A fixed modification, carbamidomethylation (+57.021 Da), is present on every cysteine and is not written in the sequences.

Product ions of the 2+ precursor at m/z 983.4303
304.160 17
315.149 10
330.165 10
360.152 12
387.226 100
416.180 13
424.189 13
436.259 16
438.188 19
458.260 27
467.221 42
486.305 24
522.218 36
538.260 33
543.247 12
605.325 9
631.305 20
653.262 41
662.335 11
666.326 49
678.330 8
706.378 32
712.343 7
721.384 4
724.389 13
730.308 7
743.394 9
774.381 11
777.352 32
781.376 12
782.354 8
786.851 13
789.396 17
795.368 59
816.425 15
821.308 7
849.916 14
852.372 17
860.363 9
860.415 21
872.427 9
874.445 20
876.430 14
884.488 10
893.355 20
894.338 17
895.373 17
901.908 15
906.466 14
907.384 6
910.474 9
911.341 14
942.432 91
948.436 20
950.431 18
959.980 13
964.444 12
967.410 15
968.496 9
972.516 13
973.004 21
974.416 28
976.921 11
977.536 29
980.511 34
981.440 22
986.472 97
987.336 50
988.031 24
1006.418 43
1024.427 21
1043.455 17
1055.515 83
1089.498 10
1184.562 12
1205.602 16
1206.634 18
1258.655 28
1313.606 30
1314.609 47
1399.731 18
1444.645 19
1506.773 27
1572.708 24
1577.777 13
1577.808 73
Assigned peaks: y2 +ER (304.160), y3 +Y (467.221), y4 +A (538.260), y5 +Q (666.326), y6 +E (795.368), y7 +F (942.432), y8 +I (1055.515), y9 +E (1184.562), y10 +E (1313.606), y11 +M (1444.645), y12 +Q (1572.708), y12++ (786.851), y14++ +TE (901.908), b4 (522.218), b5 +M (653.262), b7 +EE (911.341), b8 +I (1024.427), y6-H2O (777.352), b8-H2O (1006.418), parent-H2O++ (974.416), y10 iso1 (1314.609)
Shortlist:
#1 YTEQMEEIFEQAYER (prob. 0.99)
PTMs: none
Precursor mass error: -0.1 ppm
Intensity explained: 38%
Bond coverage: 12 of 14
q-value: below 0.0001
Neutral mass: 1964.846 Da
Order taken from the database: T2-E3, E14-R15

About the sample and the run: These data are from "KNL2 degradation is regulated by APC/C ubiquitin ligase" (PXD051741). The sample is from Arabidopsis thaliana. Recorded for this sample: extract: IgG bead affinity purification, in-gel tryptic digest. For digestion, trypsin was used. The peptides were measured on maXis.